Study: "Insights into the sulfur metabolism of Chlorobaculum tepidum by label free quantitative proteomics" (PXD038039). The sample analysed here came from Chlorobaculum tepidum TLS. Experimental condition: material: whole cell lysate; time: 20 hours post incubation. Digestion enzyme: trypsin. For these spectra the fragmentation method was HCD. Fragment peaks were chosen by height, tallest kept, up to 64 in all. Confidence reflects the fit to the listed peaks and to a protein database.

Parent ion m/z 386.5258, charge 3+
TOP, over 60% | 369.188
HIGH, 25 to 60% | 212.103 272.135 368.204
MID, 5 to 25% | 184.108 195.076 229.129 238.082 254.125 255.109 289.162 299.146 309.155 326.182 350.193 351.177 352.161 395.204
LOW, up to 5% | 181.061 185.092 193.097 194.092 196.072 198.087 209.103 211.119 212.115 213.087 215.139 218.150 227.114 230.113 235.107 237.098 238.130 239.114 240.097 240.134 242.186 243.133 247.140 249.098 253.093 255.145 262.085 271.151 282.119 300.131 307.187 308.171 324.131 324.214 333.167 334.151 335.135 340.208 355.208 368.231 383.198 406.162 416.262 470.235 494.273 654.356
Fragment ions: 198.087 b2-CH4SO | 218.150 y2 | 262.085 b2 | 355.208 y3 | 383.198 y7-H2O²⁺ | 470.235 y4 | 654.356 y6
What it could be:
  NM(+15.99)LEALDHAK (confidence 0.90)
Mods: oxidation on M2
Formula: C48H80N14O17S
Matched intensity: 3%
Protein: ATP-dependent Clp protease, ATP-binding subunit ClpC (clpC, Q8KFX9)
Location: 470-479
Protein's organism: Chlorobaculum tepidum
Stretches of unproven order: N1-M2, L3-E4, A5-L6, A9-K10